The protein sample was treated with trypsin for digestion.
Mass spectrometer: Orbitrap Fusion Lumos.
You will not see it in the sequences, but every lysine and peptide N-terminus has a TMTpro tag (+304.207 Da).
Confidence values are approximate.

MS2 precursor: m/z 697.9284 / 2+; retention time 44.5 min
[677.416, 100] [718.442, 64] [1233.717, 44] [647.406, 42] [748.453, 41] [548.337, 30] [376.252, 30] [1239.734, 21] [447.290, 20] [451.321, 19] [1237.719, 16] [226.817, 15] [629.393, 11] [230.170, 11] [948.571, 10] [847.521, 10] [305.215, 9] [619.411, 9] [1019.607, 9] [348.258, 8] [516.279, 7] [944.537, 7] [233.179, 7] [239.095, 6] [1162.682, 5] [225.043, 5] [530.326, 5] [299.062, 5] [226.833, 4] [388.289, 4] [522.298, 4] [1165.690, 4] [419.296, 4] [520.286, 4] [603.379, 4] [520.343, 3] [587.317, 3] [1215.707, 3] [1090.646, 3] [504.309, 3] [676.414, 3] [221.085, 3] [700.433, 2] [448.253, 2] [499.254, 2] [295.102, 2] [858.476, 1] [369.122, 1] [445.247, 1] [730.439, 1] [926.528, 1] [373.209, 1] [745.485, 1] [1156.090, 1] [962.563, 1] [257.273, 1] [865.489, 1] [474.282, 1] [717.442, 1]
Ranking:
1) AATVAPEK: 99%
Calculated mass: 1393.8426 Da; Cleavages seen: 6 of 7; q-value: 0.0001; Residues whose order the peaks leave open: P6-E7
Assigned peaks: 677.416 -> y3 | 718.442 -> b5 | 647.406 -> b4 | 748.453 -> y4 | 548.337 -> b3 | 376.252 -> b1 | 447.290 -> b2 | 451.321 -> y1 | 629.393 -> b4-18 | 948.571 -> y6 | 847.521 -> y5 | 305.215 -> whole tag | 619.411 -> a4 | 1019.607 -> y7 | 348.258 -> a1 | 944.537 -> b7 | 530.326 -> b3-18 | 419.296 -> a2 | 520.343 -> a3 | 700.433 -> b5-18 | 730.439 -> y4-18 | 926.528 -> b7-18